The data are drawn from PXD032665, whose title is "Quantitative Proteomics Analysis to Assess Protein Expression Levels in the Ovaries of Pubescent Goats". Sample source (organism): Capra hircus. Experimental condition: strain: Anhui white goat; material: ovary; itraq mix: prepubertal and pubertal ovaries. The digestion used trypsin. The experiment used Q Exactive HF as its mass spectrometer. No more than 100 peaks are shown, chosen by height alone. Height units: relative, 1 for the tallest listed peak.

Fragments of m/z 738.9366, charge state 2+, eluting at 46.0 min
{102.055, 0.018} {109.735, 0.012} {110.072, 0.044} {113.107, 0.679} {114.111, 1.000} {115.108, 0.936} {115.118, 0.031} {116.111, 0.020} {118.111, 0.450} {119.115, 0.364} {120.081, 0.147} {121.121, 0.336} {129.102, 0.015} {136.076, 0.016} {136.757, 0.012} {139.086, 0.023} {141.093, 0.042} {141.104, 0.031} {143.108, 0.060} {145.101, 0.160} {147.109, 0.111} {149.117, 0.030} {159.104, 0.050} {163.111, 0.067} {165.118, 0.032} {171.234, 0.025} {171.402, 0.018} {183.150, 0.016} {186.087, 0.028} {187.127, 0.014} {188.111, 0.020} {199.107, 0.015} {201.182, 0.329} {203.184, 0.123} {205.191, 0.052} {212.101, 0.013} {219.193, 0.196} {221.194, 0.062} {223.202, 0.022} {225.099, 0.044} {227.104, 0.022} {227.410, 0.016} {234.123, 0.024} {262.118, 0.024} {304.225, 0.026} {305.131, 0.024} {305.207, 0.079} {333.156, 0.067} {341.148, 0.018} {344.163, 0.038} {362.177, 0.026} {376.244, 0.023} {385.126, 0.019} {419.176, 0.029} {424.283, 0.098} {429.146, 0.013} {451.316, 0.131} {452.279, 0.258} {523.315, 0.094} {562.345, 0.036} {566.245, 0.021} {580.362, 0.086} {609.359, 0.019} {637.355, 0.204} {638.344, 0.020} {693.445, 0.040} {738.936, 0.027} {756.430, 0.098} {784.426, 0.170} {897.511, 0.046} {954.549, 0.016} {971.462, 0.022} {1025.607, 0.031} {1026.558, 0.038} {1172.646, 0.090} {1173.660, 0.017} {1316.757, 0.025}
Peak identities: y1 at 451.32; y2 at 580.36; y3 at 693.45; y5 at 954.55; y6 at 1025.61; b1 at 452.28; b2 at 523.32; b3 at 637.36; b4 at 784.43; b5 at 897.51; b6 at 1026.56; y2-H2O at 562.35; a1 at 424.28; a3 at 609.36; a4 at 756.43; precursor 2+ at 738.94; internal ANF at 333.16; imm. E at 102.06; reporter ion at 113.11; reporter ion at 114.11; reporter ion at 115.11; reporter ion at 115.12; reporter ion at 116.11; reporter ion at 118.11; reporter ion at 119.12; reporter ion at 121.12
Putative peptide: (+304.21)-FANFIEK(+304.21) [confident]
Formula: C56[13C]14H109N15[15N]2O17
Bond coverage: 6 of 6
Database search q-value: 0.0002
Measured neutral mass: 1475.859 Da
Residues the ladder does not order: none